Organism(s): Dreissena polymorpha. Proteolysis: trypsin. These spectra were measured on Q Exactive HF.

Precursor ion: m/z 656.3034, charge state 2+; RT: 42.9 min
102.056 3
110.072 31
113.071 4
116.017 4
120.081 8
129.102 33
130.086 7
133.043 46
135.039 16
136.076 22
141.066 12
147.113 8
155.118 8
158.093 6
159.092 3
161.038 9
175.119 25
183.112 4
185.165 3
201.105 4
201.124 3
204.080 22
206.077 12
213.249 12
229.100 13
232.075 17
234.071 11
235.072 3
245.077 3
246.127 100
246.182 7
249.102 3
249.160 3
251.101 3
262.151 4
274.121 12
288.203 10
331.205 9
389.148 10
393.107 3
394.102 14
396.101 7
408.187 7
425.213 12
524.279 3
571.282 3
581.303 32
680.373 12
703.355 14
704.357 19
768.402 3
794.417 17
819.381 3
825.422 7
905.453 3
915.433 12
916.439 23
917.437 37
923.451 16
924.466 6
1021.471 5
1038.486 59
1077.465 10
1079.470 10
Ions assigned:
- E immonium, 102.056
- a1, 133.043
- Y immonium, 136.076
- y1-NH3, 158.093
- y1, 175.119
- internal DE, 245.077
- a2, 246.127
- internal YS, 251.101
- y2, 262.151
- b2, 274.121
- b3, 389.148
- y3-NH3, 408.187
- y3, 425.213
- y4, 524.279
- y5, 581.303
- y6, 680.373
- y7, 794.417
- y8-H2O, 905.453
- y8, 923.451
- y9-NH3, 1021.471
- y9, 1038.486
Suggested sequence: C[Carbamidomethyl]IDENVGVYSR
ID confidence: confident, 99%
PTMs: carbamidomethylation on C1
Formula: C54H86N16O20S
Calculated monoisotopic mass: 1310.5925 Da
Intensity explained: 47%
Bonds covered: 9 of 10
Protein: ENPP1-3/EXOG-like endonuclease/phosphodiesterase domain-containing protein (DPMN_104842, A0A9D4HG39)
Position in protein: 415-425
Organism: Dreissena polymorpha
Observed mass: 1310.592 Da